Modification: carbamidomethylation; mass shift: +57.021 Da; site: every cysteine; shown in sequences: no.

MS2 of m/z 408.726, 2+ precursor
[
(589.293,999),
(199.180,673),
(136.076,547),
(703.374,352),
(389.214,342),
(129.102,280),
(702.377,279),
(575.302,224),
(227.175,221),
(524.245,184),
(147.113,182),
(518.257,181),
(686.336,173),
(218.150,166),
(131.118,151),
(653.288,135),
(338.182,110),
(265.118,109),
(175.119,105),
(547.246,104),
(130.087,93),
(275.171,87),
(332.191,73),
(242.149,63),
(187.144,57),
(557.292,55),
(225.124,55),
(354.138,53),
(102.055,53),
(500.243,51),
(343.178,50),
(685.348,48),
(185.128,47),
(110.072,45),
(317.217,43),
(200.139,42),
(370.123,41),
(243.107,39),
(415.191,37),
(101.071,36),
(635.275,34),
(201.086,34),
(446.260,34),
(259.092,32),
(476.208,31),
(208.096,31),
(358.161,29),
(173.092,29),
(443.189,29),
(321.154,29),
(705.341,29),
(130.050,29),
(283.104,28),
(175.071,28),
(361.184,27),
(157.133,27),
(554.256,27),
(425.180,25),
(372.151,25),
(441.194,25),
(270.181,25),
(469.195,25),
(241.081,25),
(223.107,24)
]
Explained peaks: 101.071 Q immonium, 102.055 E immonium, 129.102 y1-H2O, 130.087 y1-NH3, 147.113 y1, 200.139 y2-H2O, 218.150 y2, 225.124 b2-NH3, 242.149 b2, 317.217 y3, 343.178 y6-H2O++, 358.161 internal EEV, 446.260 y4, 557.292 y5-H2O, 575.302 y5, 685.348 y6-H2O, 686.336 y6-NH3
Sequence: LQEEVAK
Match probability: 99%
Modifications: none
Formula: C35H61N9O13
Monoisotopic mass: 815.4389 Da
Precursor neutral mass: 815.437 Da
Order not fixed by the main ion series: L1-Q2

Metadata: The analysed material came from Mus musculus. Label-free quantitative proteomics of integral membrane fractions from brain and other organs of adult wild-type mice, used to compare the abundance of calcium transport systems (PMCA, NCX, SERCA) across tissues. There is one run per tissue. Recorded for this sample: genotype: wild type; material: spleen; extract: integral membrane fraction (carbonate-extracted); time: adult. The protease here was trypsin.